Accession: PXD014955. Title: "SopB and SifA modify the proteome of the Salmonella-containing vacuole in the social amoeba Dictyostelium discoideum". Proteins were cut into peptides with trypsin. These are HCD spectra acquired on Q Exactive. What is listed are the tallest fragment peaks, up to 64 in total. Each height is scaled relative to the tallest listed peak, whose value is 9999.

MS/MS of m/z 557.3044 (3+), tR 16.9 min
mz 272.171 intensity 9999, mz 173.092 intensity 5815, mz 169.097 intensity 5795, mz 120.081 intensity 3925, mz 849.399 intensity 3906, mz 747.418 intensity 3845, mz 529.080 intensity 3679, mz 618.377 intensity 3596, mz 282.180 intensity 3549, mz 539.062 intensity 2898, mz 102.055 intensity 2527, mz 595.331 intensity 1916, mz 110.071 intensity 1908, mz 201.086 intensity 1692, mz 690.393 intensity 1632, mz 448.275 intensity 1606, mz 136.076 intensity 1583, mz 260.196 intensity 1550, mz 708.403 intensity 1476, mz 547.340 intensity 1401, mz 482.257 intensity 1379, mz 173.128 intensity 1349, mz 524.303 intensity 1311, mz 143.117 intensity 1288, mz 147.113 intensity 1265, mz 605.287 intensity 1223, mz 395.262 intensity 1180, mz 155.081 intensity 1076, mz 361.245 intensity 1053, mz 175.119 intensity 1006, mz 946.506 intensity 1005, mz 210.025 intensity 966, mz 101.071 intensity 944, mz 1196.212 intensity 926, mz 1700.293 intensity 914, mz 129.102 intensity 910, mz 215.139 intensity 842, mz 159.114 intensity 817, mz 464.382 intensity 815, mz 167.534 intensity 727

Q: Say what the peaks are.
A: 101.071: Q immonium, 102.055: E immonium, 129.102: y1-H2O, 147.113: y1, 173.092: a2, 201.086: b2, 260.196: y2, 282.180: internal PAI, 361.245: y3, 395.262: internal PAII, 448.275: y4, 482.257: b5, 524.303: internal PAIIE, 547.340: y5, 618.377: y6, 747.418: y7, 946.506: y9

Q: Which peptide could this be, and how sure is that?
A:
1. AEPAIIEAQEAVSTIK 99%

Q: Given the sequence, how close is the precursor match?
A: Expected m/z 557.3051; deviation -1.2 ppm.

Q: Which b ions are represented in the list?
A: b2 and b5.

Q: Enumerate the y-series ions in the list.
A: y1, y2, y3, y4, y5, y6, y7 and y9.

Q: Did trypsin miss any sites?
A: Missed sites: 0.